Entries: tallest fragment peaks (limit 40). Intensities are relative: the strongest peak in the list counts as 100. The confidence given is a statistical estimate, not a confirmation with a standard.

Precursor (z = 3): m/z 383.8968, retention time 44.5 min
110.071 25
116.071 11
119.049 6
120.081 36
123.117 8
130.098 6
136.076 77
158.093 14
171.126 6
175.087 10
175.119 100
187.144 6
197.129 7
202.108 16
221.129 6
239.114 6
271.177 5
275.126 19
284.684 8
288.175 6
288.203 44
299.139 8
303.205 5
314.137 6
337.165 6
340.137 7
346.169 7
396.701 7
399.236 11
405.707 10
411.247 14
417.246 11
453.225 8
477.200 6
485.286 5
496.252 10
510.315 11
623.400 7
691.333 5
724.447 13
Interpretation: PNTLTLVHVR (firm, 98%)
Protein's organism: Mus musculus
Observed mass: 1148.669 Da
Order not fixed by the main ion series: P1-L4, H8-V9
Identified fragments: imm H 110.071; y1-NH3 158.093; y1 175.119; y3 411.247; y4 510.315; y5 623.400; y6 724.447

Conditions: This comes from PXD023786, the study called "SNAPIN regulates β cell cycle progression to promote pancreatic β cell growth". Species of origin: Mus musculus. Sample details: strain: Min6; material: pancreatic beta cell line cells; treatment: anti-Flag pull-down; extract: Flag immunoprecipitation eluate. Proteins were proteolysed with trypsin. These are HCD spectra acquired on Orbitrap Fusion Lumos.